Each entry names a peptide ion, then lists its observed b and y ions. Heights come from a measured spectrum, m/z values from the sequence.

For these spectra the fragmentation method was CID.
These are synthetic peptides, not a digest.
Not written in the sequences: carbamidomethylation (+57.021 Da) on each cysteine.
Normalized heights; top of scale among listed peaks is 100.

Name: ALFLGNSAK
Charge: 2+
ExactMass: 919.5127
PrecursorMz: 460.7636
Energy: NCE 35
msms:
- [147.113, 1, "y1"]
- [185.128, 26, "b2"]
- [210.116, 1, "y4++"]
- [218.150, 1, "y2"]
- [295.169, 1, "y6++"]
- [305.182, 2, "y3"]
- [332.197, 30, "b3"]
- [368.703, 50, "y7++"]
- [419.225, 4, "y4"]
- [425.245, 2, "y8++"]
- [445.281, 35, "b4"]
- [476.246, 72, "y5"]
- [502.302, 2, "b5"]
- [589.330, 38, "y6"]
- [616.345, 1, "b6"]
- [703.377, 1, "b7"]
- [736.399, 100, "y7"]
- [774.414, 1, "b8"]
- [849.483, 1, "y8"]

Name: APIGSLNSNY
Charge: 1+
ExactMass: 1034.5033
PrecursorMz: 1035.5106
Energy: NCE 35
msms:
- [282.181, 1, "b3"]
- [296.124, 1, "y2"]
- [339.203, 5, "b4"]
- [383.156, 3, "y3"]
- [426.235, 14, "b5"]
- [497.199, 8, "y4"]
- [539.319, 65, "b6"]
- [610.283, 18, "y5"]
- [653.362, 74, "b7"]
- [697.315, 9, "y6"]
- [740.394, 51, "b8"]
- [754.337, 59, "y7"]
- [854.437, 100, "b9"]
- [867.421, 39, "y8"]
- [964.473, 47, "y9"]

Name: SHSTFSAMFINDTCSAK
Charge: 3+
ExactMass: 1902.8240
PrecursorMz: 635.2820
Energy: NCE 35
msms:
- [207.093, 1, "b4++"]
- [218.150, 3, "y2"]
- [225.098, 1, "b2"]
- [233.110, 1, "y4++"]
- [283.634, 1, "y5++"]
- [305.182, 9, "y3"]
- [312.130, 1, "b3"]
- [324.143, 1, "b6++"]
- [341.147, 1, "y6++"]
- [359.661, 2, "b7++"]
- [398.169, 8, "y7++"]
- [425.182, 29, "b8++"]
- [454.711, 19, "y8++"]
- [465.213, 12, "y4"]
- [498.716, 67, "b9++"]
- [528.245, 34, "y9++"]
- [555.258, 91, "b10++"]
- [560.246, 6, "b5"]
- [566.260, 15, "y5"]
- [593.765, 9, "y10++"]
- [612.279, 28, "b11++"]
- [629.284, 3, "y11++"]
- [647.278, 4, "b6"]
- [669.793, 17, "b12++"]
- [681.287, 29, "y6"]
- [718.315, 19, "b7"]
- [720.317, 20, "b13++"]
- [746.334, 2, "y13++"]
- [795.330, 100, "y7"]
- [800.332, 15, "b14++"]
- [840.374, 3, "y15++"]
- [843.848, 8, "b15++"]
- [849.356, 38, "b8"]
- [879.367, 35, "b16++"]
- [908.414, 36, "y8"]
- [996.424, 40, "b9"]
- [1055.483, 13, "y9"]
- [1109.508, 5, "b10"]
- [1186.523, 1, "y10"]

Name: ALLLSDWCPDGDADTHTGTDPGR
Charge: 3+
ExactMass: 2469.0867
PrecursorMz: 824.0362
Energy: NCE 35
msms:
- [232.140, 1, "y2"]
- [273.138, 1, "y5++"]
- [298.213, 10, "b3"]
- [301.648, 1, "y6++"]
- [329.193, 32, "y3"]
- [411.297, 7, "b4"]
- [420.702, 1, "y8++"]
- [444.220, 1, "y4"]
- [471.225, 3, "y9++"]
- [498.329, 4, "b5"]
- [528.739, 2, "y10++"]
- [602.289, 4, "y6"]
- [613.356, 10, "b6"]
- [621.771, 3, "y12++"]
- [650.282, 11, "y13++"]
- [703.337, 6, "y7"]
- [707.795, 6, "y14++"]
- [756.321, 100, "y15++"]
- [799.435, 24, "b7"]
- [836.337, 24, "y16++"]
- [840.396, 2, "y8"]
- [884.386, 3, "b16++"]
- [929.376, 45, "y17++"]
- [934.910, 2, "b17++"]
- [941.444, 12, "y9"]
- [959.466, 18, "b8"]
- [963.420, 4, "b18++"]
- [986.890, 47, "y18++"]
- [1013.944, 4, "b19++"]
- [1030.406, 61, "y19++"]
- [1086.948, 38, "y20++"]
- [1119.984, 2, "b21++"]
- [1127.508, 2, "y11"]
- [1143.490, 14, "y21++"]
- [1148.495, 5, "b22++"]
- [1171.545, 3, "b10"]
- [1200.032, 3, "y22++"]
- [1228.567, 1, "b11"]
- [1242.535, 1, "y12"]
- [1299.556, 2, "y13"]
- [1343.594, 7, "b12"]
- [1414.583, 1, "y14"]
- [1414.631, 1, "b13"]
- [1511.636, 1, "y15"]
- [1529.658, 3, "b14"]
- [1630.705, 1, "b15"]

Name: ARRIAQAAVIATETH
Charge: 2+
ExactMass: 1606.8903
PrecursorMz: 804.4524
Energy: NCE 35
msms:
- [228.146, 1, "b2"]
- [257.124, 4, "y2"]
- [384.235, 2, "b7++"]
- [384.247, 2, "b3"]
- [386.167, 2, "y3"]
- [419.754, 3, "b8++"]
- [421.224, 1, "y8++"]
- [469.288, 5, "b9++"]
- [487.215, 5, "y4"]
- [497.331, 1, "b4"]
- [525.830, 10, "b10++"]
- [556.291, 1, "y11++"]
- [558.252, 9, "y5"]
- [561.349, 7, "b11++"]
- [568.368, 2, "b5"]
- [611.873, 9, "b12++"]
- [671.336, 7, "y6"]
- [676.394, 100, "b13++"]
- [690.883, 3, "y13++"]
- [696.426, 4, "b6"]
- [726.918, 34, "b14++"]
- [767.464, 3, "b7"]
- [770.404, 4, "y7"]
- [838.501, 2, "b8"]
- [841.441, 3, "y8"]
- [912.479, 3, "y9"]
- [937.569, 5, "b9"]
- [1040.537, 2, "y10"]
- [1050.653, 8, "b10"]
- [1111.574, 2, "y11"]
- [1121.690, 5, "b11"]
- [1222.738, 1, "b12"]
- [1224.658, 3, "y12"]
- [1351.781, 3, "b13"]
- [1380.759, 4, "y13"]
- [1452.828, 1, "b14"]

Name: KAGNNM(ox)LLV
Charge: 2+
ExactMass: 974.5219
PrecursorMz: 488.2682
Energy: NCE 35
msms:
- [186.106, 1, "b4++"]
- [200.139, 1, "b2"]
- [231.170, 14, "y2"]
- [243.127, 1, "b5++"]
- [257.161, 1, "b3"]
- [316.645, 1, "b6++"]
- [344.254, 2, "y3"]
- [371.204, 2, "b4"]
- [373.187, 15, "b7++"]
- [429.729, 100, "b8++"]
- [605.333, 1, "y5"]
- [632.282, 4, "b6"]
- [719.376, 1, "y6"]
- [745.366, 35, "b7"]
- [776.397, 1, "y7"]
- [847.434, 1, "y8"]
- [858.450, 36, "b8"]

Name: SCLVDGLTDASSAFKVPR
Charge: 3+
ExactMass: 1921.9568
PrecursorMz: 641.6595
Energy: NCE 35
msms:
- [186.124, 1, "y3++"]
- [248.070, 10, "b2"]
- [250.171, 1, "y4++"]
- [272.172, 2, "y2"]
- [323.705, 1, "y5++"]
- [359.224, 2, "y6++"]
- [361.154, 13, "b3"]
- [371.240, 1, "y3"]
- [446.256, 1, "y8++"]
- [460.222, 9, "b4"]
- [481.775, 2, "y9++"]
- [499.335, 1, "y4"]
- [539.288, 4, "y10++"]
- [575.249, 6, "b5"]
- [589.812, 7, "y11++"]
- [646.354, 1, "y12++"]
- [646.404, 1, "y5"]
- [674.865, 27, "y13++"]
- [717.441, 1, "y6"]
- [732.378, 74, "y14++"]
- [745.355, 3, "b7"]
- [781.912, 76, "y15++"]
- [804.473, 1, "y7"]
- [826.403, 1, "b16++"]
- [838.454, 100, "y16++"]
- [846.403, 2, "b8"]
- [891.505, 1, "y8"]
- [961.430, 1, "b9"]
- [962.542, 1, "y9"]
- [1032.467, 1, "b10"]
- [1077.569, 1, "y10"]
- [1178.616, 1, "y11"]
- [1206.531, 1, "b12"]
- [1291.700, 1, "y12"]
- [1348.722, 1, "y13"]
- [1424.636, 1, "b14"]